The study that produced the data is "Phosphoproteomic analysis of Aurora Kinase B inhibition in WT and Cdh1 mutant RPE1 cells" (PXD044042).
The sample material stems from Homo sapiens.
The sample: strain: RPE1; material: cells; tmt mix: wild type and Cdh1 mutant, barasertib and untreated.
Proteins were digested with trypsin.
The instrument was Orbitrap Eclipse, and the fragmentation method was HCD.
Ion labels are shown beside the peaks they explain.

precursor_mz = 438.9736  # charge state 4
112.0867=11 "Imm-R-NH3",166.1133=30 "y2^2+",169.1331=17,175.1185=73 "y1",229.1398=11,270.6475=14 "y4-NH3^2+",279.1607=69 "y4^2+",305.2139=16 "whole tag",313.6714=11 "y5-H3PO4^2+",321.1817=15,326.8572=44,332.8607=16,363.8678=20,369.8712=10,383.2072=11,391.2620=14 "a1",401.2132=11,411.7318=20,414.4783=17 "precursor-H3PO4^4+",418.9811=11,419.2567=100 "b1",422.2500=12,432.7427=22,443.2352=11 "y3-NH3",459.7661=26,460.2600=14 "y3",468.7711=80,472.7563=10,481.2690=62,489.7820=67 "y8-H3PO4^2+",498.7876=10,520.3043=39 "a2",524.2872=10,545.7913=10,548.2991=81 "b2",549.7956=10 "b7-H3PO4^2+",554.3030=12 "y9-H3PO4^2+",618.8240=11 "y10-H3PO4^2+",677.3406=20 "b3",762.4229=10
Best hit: [+304.2071]-NEEPVRS[+79.9663]PERR (0.99)
Chemical formula: C63[13C]7H119N22[15N]2O26P
Calculated monoisotopic mass: 1751.8641 Da
Intensity explained: 59%
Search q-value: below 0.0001
Taxon: Homo sapiens
Precursor neutral mass: 1751.865 Da
Residues whose order the peaks leave open: P4-S7